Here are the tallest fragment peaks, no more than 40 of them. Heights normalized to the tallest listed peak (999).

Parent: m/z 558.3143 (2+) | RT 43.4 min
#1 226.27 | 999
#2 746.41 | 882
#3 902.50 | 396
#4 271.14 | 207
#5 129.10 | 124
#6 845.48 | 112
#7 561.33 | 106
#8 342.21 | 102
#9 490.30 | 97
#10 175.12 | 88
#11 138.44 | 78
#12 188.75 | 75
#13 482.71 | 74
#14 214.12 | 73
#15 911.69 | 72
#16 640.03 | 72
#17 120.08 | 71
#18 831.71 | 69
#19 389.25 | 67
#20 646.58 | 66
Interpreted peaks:
* 175.12 = y1+
* 389.25 = y3+
* 490.30 = y4+
* 561.33 = y5+
* 746.41 = y7+
* 845.48 = y8+
* 902.50 = y9+
* 214.12 = b3+
* 271.14 = b4+
Assignment: GGVGVGQATLTR (confidence 99%)
Mods: none; Calculated monoisotopic mass: 1114.6095 Da; Bond coverage: 7 of 11; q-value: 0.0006; Protein: Cytochrome b6 (petB, Q00471); Position in protein: 171-182; Taxon: Chlamydomonas reinhardtii; Order not shown by the fragments: G1-V3, G6-Q7, L10-T11

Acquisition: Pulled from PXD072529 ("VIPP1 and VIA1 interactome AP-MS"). Species listed for the study: Synechocystis sp. PCC 6803 and Chlamydomonas reinhardtii. Recorded for this sample: extract: co-immunoprecipitation eluate, in-gel trypsin digest. Protease for the digest: trypsin. Fragmentation | HCD.